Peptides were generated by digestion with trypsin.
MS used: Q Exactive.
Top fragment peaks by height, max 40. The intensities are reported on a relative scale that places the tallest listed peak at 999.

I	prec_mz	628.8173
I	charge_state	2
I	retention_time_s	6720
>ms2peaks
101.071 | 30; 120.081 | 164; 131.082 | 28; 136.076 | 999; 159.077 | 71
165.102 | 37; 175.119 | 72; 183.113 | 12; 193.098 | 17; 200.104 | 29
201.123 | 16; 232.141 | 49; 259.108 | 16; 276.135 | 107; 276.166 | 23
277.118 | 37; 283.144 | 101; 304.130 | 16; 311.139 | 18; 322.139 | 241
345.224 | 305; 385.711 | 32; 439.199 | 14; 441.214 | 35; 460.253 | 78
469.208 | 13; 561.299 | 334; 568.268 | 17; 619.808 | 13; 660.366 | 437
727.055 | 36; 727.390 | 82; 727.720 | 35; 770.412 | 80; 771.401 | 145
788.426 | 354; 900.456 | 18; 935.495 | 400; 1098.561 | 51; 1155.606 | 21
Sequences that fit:
1. TGYFQVTDLGR, 0.99
Mass error: +0.3 ppm
Bonds covered: 9 of 10
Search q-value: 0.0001
Order not fixed by the main ion series: T1-G2
Explained peaks: imm(Q) = 101.071, imm(F) = 120.081, a2 = 131.082, imm(Y) = 136.076, b2 = 159.077, y1 = 175.119, internal-VT-H2O = 183.113, internal-VT = 201.123, y2 = 232.141, internal-FQ = 276.135, internal-YF-CO = 283.144, b3-H2O = 304.130, internal-YF = 311.139, b3 = 322.139, y3 = 345.224, y7-H2O++ = 385.711, internal-YFQ = 439.199, a4 = 441.214, y4 = 460.253, b4 = 469.208, y5 = 561.299, p-H2O++ = 619.808, y6 = 660.366, y7-H2O = 770.412, y7-NH3 = 771.401, y7 = 788.426, y8 = 935.495, y9 = 1098.561